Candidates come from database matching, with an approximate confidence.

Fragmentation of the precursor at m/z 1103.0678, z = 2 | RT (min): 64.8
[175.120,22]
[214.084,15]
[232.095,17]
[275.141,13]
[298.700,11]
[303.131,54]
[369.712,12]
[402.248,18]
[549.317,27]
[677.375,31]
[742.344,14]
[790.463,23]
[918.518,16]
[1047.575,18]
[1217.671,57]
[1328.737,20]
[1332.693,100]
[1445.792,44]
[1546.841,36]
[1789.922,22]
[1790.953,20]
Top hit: SSGAINETLN(deam)GIEQLQFINR
Probability: 0.99
Mods: deamidation on N10 | Bonds covered: 14 of 19 | Protein: Presequence protease, mitochondrial (CYM1, P32898) | Organism: Saccharomyces cerevisiae | Neutral mass: 2204.121 Da
Ion assignments:
- 1332.69: y11
- 1217.67: y10
- 303.13: b4
- 1445.79: y12
- 1546.84: y13
- 677.38: y5
- 549.32: y4
- 790.46: y6
- 175.12: y1
- 1789.92: y15
- 1047.58: y8
- 402.25: y3
- 232.10: b3
- 918.52: y7
- 214.08: b3-H2O
- 742.34: b8-H2O

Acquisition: Sampled organism(s): Saccharomyces cerevisiae. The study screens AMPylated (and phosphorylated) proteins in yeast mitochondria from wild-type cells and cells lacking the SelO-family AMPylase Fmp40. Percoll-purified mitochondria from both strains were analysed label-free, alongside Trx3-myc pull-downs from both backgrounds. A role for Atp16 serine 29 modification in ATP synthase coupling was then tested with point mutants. Experimental condition: material: mitochondria; genotype: wild type; method: Orbitrap Exploris 480, DDA positive mode. Digestion: trypsin. Frag. method: HCD.